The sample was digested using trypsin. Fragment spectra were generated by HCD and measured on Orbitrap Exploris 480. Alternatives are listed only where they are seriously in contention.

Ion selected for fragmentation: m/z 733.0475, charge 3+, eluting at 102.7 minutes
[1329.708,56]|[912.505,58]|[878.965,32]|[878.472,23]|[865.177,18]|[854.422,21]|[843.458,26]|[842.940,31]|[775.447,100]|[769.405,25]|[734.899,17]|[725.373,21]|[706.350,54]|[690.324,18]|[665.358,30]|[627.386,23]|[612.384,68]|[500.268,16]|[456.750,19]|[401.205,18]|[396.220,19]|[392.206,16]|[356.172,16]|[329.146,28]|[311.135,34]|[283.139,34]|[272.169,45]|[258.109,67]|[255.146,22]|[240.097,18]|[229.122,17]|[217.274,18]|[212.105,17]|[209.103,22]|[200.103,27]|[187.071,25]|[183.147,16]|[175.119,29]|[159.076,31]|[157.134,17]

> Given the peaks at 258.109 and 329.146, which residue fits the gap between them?
That is a gap of 71.037, so it matches alanine (A) (residue mass 71.037).

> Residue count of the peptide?
21 residues long.

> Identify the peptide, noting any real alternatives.
EGAALAFAHGFNVHYGAVIPR
Estimated confidence: 0.99

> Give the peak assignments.
m/z 159.08: a2
m/z 175.12: y1
m/z 187.07: b2
m/z 200.10: GAA internal
m/z 209.10: AH internal
m/z 240.10: b3-H2O
m/z 255.15: y2-NH3
m/z 258.11: b3
m/z 272.17: y2
m/z 311.14: b4-H2O
m/z 329.15: b4
m/z 356.17: FAH internal
m/z 612.38: y6
m/z 665.36: y12++
m/z 725.37: y13-NH3++
m/z 769.41: y14++
m/z 775.45: y7
m/z 842.94: y15++
m/z 912.51: y8
m/z 1329.71: y12